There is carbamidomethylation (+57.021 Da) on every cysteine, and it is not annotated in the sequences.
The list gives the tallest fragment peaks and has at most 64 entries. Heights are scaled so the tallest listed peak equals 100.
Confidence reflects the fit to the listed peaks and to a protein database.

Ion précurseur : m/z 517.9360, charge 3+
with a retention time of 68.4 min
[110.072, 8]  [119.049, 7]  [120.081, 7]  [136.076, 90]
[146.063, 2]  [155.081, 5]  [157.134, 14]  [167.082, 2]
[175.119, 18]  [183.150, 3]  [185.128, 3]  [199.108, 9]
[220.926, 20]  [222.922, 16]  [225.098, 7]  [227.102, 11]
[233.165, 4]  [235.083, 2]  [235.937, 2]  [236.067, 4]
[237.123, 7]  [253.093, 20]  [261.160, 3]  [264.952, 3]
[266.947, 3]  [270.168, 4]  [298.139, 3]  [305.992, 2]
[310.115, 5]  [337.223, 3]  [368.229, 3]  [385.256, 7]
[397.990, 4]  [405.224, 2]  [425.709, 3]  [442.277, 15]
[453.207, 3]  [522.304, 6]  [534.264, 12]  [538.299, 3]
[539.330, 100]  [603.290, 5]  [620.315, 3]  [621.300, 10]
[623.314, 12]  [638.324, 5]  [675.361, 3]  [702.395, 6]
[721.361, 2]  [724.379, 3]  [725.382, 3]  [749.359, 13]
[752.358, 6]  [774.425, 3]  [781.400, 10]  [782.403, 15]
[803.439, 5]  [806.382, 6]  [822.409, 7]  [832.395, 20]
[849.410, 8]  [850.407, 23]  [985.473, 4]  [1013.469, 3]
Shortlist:
  RFTESQTYPGPIR (0.99)
Chemical formula: C69H106N20O21
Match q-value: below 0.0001
Protein's organism: Leishmania tarentolae
Assigned peaks:
mz,ion
175.119,y1
385.256,y3
442.277,y4
539.330,y5
270.168,y5²⁺
702.395,y6
803.439,y7
405.224,b3
534.264,b4
621.300,b5
749.359,b6
850.407,b7
425.709,b7²⁺
1013.469,b8
368.229,y3-NH3
522.304,y5-NH3
603.290,b5-H2O
832.395,b7-H2O
721.361,a6
822.409,a7
985.473,a8
155.081,internal PG
120.081,imm(F)
136.076,imm(Y)
Likely also present: DHGWYISR, charge 2, m/z 517.25; its peaks: b2 253.093, b3 310.115, y4 538.299, y5 724.379, y6 781.400

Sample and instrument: The study covers Leishmania tarentolae and Trypanosoma cruzi cruzi. Enzymatic digestion was performed using trypsin. Measured on Q Exactive (HCD).